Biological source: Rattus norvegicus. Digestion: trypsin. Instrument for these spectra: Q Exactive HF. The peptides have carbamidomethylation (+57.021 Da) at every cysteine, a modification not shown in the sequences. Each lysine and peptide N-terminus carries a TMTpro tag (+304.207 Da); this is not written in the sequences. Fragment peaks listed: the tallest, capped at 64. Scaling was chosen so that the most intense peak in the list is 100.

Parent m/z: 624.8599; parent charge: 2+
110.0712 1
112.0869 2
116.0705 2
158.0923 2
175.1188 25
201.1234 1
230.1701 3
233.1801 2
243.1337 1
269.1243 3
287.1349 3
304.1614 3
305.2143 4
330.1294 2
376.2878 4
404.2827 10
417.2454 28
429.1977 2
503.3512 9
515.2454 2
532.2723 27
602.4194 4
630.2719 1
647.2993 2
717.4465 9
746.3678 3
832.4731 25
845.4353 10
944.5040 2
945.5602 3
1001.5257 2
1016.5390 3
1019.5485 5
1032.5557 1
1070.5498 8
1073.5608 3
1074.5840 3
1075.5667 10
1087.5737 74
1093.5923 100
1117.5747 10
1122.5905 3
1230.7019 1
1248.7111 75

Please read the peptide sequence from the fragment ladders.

The precursor is at m/z 624.8599, its charge is 2+, and its neutral mass is 1247.705 Da.

y series, C-terminal end first, starting from the mass of water plus a proton (19.018):
y1 175.1188: +156.1010 = R
y2 304.1614: +129.0426 = E
y3 417.2454: +113.0840 = L/I
y4 532.2723: +115.0269 = D
y5 647.2993: +115.0270 = D
y6 746.3678: +99.0685 = V
y7 845.4353: +99.0675 = V
Taking the last y ion from MH+ leaves 403.28 = V with the terminal +304.21

b series, read from the N-terminus, beginning at a proton (1.007):
b1 404.2827: +403.2754 = V with the terminal +304.21
b2 503.3512: +99.0685 = V
b3 602.4194: +99.0682 = V
b4 717.4465: +115.0271 = D
b5 832.4731: +115.0266 = D
b6 945.5602: +113.0871 = L/I
From the last b ion up to MH+ less water: 285.14 = possibly E + R, or V + W

matched_peptide = VVVDDIER; calculated_mass = 1247.705 Da. The mass differences alone cannot distinguish L from I.

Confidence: almost certain, 99%
Assigned peaks:
1248.7111: parent
417.2454: y3
532.2723: y4
832.4731: b5
175.1188: y1
404.2827: b1
845.4353: y7
503.3512: b2
717.4465: b4
376.2878: a1
602.4194: b3
305.2143: cleaved tag
945.5602: b6
287.1349: y2-NH3
746.3678: y6
304.1614: y2
158.0923: y1-NH3
647.2993: y5
429.1977: internal-VVDD
330.1294: internal-VDD
112.0869: imm(R-NH3)
515.2454: y4-NH3
630.2719: y5-NH3